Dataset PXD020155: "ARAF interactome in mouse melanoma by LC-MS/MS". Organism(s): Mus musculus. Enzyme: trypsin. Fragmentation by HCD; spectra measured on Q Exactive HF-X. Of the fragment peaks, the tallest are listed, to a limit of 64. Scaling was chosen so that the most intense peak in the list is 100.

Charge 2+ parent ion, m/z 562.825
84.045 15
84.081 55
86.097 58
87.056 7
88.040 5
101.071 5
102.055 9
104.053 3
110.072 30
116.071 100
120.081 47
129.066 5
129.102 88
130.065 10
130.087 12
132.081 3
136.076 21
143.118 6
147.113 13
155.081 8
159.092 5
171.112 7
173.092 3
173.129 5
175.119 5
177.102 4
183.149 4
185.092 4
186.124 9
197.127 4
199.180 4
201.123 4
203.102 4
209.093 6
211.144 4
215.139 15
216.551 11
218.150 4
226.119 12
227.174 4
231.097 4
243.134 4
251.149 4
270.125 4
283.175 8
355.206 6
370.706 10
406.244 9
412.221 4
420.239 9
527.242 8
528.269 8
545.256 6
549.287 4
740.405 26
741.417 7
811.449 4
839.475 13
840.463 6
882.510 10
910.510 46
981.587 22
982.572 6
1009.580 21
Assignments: y1+ = 116.071, y2+ = 215.139, b6+ = 740.405, b6++ = 370.706, b7+ = 839.475, b7++ = 420.239, b8+ = 910.510, b9+ = 1009.580, y2-H2O+ = 197.127, a1+ = 87.056, a8+ = 882.510, a9+ = 981.587, immonium E-H2O = 84.045, immonium L/I = 86.097, immonium E = 102.055
Match: NNRLLEVAVP
How sure: fairly high
Modifications: none
Monoisotopic mass: 1123.6350 Da
Intensity explained: 42%
Cleavages seen: 4 of 9
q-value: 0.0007
Protein: Unconventional myosin-Ib (Myo1b, P46735)
Residues: 1098-1107
Species: Mus musculus
Observed mass: 1123.635 Da